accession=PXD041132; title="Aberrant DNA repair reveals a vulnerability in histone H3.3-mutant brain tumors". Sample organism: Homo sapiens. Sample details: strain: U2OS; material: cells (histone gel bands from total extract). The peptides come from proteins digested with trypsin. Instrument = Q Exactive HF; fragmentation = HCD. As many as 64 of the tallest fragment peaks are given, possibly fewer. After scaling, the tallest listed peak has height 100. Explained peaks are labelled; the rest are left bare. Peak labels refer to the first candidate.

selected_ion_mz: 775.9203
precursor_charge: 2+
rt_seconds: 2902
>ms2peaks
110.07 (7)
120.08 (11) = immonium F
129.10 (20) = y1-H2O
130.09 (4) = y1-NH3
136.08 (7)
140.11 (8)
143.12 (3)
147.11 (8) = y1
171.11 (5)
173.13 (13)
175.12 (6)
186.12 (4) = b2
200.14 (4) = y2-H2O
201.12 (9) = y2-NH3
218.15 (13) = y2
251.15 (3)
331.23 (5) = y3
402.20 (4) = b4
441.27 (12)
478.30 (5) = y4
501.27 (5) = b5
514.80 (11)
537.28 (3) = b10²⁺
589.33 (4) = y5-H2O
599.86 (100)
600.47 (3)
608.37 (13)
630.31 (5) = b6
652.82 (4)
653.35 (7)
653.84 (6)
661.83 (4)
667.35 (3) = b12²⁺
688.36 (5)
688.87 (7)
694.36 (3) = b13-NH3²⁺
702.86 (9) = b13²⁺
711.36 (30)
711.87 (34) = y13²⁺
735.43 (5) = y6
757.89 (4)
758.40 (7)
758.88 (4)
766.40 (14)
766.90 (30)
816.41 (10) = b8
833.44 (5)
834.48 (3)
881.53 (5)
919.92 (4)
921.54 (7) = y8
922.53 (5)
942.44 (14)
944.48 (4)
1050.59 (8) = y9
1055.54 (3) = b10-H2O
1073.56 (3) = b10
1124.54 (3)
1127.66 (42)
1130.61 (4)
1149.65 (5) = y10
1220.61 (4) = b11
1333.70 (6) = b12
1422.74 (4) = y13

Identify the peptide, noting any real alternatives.
KGSEVESVKEFLAK
Confidence: 90%

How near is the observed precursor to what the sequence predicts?
theoretical_mz=775.9249; error=-5.9 ppm.

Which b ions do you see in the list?
b2, b4, b5, b6, b8, b10, b11, b12 and b13.

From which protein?
cAMP-dependent protein kinase catalytic subunit beta (PRKACB, P22694), residues 9 to 22.